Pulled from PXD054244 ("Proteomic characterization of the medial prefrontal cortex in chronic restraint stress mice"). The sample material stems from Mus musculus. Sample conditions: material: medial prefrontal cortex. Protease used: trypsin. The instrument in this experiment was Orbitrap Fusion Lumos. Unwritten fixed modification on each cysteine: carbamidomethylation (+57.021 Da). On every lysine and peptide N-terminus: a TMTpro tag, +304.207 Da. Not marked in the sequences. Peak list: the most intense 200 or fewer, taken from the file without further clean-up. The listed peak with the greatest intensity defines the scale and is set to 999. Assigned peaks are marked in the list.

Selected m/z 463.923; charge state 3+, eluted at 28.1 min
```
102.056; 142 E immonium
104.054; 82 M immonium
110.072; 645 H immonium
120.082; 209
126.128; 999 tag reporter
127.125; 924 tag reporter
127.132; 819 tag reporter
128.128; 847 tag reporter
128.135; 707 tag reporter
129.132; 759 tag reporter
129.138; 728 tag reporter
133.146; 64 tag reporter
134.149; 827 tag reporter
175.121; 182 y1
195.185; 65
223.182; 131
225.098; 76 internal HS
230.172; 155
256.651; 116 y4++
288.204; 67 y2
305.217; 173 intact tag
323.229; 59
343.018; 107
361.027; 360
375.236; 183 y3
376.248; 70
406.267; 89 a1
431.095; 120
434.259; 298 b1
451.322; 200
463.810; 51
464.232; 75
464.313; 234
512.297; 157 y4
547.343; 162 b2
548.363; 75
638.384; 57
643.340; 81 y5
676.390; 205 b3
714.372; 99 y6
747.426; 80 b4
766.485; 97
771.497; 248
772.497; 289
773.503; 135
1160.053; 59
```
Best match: EIEAMHSLR
P(correct): 0.99
PTMs: only the fixed ones; Theoretical neutral mass: 1388.7407 Da; Share of listed intensity explained: 77%; Backbone bonds with an ion: 8 of 8; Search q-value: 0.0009; From protein: Lysine-specific demethylase 5A (Kdm5a, Q3UXZ9); Protein positions: 1137-1145; Species: Mus musculus; Precursor neutral mass: 1388.747 Da